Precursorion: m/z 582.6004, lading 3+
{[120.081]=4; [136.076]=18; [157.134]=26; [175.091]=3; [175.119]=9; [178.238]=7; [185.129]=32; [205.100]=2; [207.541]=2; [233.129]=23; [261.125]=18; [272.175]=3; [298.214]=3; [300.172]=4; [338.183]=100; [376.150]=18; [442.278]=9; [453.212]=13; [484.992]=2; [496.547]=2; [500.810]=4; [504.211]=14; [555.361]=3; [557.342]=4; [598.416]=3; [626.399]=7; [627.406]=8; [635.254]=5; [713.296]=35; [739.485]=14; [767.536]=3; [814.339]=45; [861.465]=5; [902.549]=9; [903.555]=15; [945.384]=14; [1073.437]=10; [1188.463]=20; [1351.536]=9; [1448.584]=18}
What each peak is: 175.12 y1 +R, 338.18 y2 +Y, 453.21 y3 +D, 713.30 y5 +ME, 814.34 y6 +T, 945.38 y7 +M, 1073.44 y8 +Q, 1188.46 y9 +D, 1351.54 y10 +Y, 1448.58 y11 +P, 185.13 b2 +AL, 298.21 b3 +L, 157.13 a2, 233.13 internal PY-28, 261.13 internal PY, 376.15 internal PYD, 504.21 internal PYDQ, 635.25 internal PYDQM, 136.08 immonium Y
Putative IDs:
  ALLPYDQMTMEDYR: high
PTMs: none
Chemical formula: C76H116N18O25S2
Theoretical neutral mass: 1744.7800 Da
Error: -0.4 ppm
Cleavages seen: 11 of 13
Protein: ATP synthase subunit d, mitochondrial (LOC113498054, A0A7E5W0A6)
Neutral mass: 1744.779 Da

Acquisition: Species listed for the study: Spodoptera frugiperda and Trichoplusia ni. Experimental condition: strain: High Five; material: cells; extract: tryptic peptides, high pH reversed-phase prefractionated; method: MaxQuant Andromeda peak list, HCD FTMS. For digestion, trypsin was used. Multiply charged fragments may be listed at their singly charged m/z, since the data were charge-deconvoluted.